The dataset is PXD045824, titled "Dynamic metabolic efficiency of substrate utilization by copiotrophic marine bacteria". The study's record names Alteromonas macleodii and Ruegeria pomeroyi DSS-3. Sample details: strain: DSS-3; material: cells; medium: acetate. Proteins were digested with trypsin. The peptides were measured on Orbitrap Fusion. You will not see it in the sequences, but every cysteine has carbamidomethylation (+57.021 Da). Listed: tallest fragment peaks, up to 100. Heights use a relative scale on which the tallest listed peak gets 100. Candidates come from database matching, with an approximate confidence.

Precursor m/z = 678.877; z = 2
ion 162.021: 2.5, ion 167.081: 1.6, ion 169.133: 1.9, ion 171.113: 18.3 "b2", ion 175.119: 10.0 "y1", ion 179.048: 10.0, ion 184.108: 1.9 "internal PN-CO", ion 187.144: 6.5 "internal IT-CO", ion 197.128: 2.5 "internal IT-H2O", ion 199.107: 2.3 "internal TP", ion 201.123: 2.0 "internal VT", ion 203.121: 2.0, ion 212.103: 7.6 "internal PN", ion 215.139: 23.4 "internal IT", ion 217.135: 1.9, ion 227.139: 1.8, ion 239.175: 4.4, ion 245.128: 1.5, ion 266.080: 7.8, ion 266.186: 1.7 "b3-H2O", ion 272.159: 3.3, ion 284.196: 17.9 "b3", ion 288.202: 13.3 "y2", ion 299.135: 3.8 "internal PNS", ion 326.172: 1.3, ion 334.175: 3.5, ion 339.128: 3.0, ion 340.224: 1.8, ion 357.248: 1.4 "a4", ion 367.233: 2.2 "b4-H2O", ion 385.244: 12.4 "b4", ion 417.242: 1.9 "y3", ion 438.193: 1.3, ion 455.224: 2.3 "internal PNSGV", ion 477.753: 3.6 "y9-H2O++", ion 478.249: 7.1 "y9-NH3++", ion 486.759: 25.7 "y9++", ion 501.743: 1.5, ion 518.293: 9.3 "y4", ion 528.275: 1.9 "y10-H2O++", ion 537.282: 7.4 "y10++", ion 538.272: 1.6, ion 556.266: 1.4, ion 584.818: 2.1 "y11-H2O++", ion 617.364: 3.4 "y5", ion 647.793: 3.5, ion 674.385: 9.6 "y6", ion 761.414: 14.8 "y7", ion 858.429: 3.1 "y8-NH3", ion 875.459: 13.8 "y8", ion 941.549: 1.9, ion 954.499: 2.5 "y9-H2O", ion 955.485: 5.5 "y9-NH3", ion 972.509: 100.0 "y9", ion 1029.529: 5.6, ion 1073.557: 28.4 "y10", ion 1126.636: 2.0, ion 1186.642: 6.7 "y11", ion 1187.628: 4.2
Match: GIITPNSGVTELR (almost certain)
PTMs: none; Molecular formula: C58H101N17O20; Share of listed intensity explained: 84%; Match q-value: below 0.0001; Protein match: histidine kinase (SPO0541, Q5LW02); Species: Ruegeria pomeroyi; Precursor neutral mass: 1355.739 Da; Order taken from the database: G1-I2